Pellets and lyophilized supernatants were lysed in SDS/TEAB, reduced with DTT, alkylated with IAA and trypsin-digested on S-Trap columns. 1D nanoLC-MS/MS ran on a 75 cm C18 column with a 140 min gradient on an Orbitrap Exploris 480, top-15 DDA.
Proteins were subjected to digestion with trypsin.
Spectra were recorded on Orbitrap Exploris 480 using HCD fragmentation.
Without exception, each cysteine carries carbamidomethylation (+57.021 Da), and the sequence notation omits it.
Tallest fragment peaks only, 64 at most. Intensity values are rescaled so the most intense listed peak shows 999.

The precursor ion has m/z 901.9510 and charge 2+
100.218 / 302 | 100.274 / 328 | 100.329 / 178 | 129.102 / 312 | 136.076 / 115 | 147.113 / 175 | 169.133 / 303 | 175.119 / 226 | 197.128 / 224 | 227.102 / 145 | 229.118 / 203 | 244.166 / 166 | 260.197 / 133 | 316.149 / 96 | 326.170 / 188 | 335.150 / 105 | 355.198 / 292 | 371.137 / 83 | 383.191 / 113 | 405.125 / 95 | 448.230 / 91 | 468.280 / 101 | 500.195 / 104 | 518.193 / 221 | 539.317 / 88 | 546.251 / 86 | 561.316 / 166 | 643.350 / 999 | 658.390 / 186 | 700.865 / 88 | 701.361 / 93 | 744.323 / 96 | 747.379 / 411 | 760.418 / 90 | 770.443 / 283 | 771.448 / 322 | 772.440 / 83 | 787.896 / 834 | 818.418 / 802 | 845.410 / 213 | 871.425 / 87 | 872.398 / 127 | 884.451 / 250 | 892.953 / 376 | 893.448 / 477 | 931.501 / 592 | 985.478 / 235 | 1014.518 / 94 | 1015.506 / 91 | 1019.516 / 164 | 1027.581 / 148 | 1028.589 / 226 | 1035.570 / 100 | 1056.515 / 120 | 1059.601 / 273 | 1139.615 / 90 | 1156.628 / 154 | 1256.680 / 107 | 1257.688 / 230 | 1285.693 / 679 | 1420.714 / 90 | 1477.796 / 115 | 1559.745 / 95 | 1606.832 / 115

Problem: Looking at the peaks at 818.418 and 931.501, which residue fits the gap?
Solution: Gap 113.083: leucine or isoleucine (L/I), residue mass 113.084.

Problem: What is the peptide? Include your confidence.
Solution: IDSSDPEKIAGEIICR
Chance of being right: 99%

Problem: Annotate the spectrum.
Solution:
175.119 → y1
227.102 → int PE
229.118 → b2
316.149 → b3
335.150 → y2
355.198 → int PEK
405.125 → int DSSD
448.230 → y3
468.280 → int PEKI
500.195 → b5-H2O
539.317 → int PEKIA
561.316 → y4
643.350 → y11 2+
700.865 → y12 2+
701.361 → y12 2+ iso1
747.379 → y6
787.896 → y14 2+
818.418 → y7
845.410 → y15 2+
872.398 → b8
892.953 → parent-H2O 2+
893.448 → parent-H2O 2+ iso1
931.501 → y8
985.478 → b9
1056.515 → b10
1059.601 → y9
1285.693 → y11

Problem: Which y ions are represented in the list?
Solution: y1, y2, y3, y4, y6, y7, y8, y9, y11, y12, y14 and y15.